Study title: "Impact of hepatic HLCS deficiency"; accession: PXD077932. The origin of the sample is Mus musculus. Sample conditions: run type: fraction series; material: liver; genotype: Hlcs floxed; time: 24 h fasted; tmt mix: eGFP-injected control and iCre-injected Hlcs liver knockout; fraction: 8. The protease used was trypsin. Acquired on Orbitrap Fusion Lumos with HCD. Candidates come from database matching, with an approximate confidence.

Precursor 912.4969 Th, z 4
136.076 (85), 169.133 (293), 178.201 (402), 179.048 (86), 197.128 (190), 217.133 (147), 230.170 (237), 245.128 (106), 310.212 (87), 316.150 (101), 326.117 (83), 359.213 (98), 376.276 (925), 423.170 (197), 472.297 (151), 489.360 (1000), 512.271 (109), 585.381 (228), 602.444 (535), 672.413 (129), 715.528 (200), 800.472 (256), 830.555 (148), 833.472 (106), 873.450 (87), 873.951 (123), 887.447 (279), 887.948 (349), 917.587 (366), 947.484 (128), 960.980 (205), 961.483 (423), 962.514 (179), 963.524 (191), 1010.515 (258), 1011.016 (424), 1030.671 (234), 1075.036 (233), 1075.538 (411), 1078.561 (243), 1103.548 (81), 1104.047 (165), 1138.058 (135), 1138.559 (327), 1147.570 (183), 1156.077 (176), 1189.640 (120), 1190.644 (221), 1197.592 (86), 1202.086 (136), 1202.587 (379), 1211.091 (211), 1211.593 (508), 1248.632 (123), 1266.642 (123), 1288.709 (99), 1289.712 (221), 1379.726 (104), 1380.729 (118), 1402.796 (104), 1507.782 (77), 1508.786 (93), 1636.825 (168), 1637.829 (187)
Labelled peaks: imm. Y at 136.076; internal PV-CO at 169.133; internal PV at 197.128; cleaved tag at 230.170; internal PVL at 310.212; internal LSD at 316.150; b1 at 359.213; y1 at 376.276; b2 at 472.297; y2 at 489.360; internal PVLSD at 512.271; b3 at 585.381; y3 at 602.444; b4 at 672.413; y4 at 715.528; b5 at 800.472; y5 at 830.555; b13++ at 887.447; b13++ 13C at 887.948; y6 at 917.587; b14++ at 960.980; b14++ 13C at 961.483; b15++ at 1010.515; b15++ 13C at 1011.016; y7 at 1030.671; b16++ at 1075.036; b16++ 13C at 1075.538; b7 at 1078.561; b17++ at 1103.548; b17++ 13C at 1104.047; b18-H2O++ at 1138.058; b18-NH3++ at 1138.559; b19-H2O++ at 1202.086; b19-NH3++ at 1202.587; b19++ at 1211.091; b19++ 13C at 1211.593; b9-H2O at 1248.632; b9 at 1266.642; b10 at 1379.726; b10 13C at 1380.729; b11 at 1507.782; b11 13C at 1508.786; b12 at 1636.825; b12 13C at 1637.829
First choice: [TMT6plex]-EILSQYDSTIQEHFVEGSQPVLSDLLLK[TMT6plex]
P(correct): 99%
Modified residues: a TMT 6/10/11-plex tag on the N-terminus and a TMT 6/10/11-plex tag on K28
Molecular formula: C159[13C]8H266N36[15N]2O52
Explained intensity: 79%
Cleavages seen: 23 of 27
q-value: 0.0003
Measured neutral mass: 3645.958 Da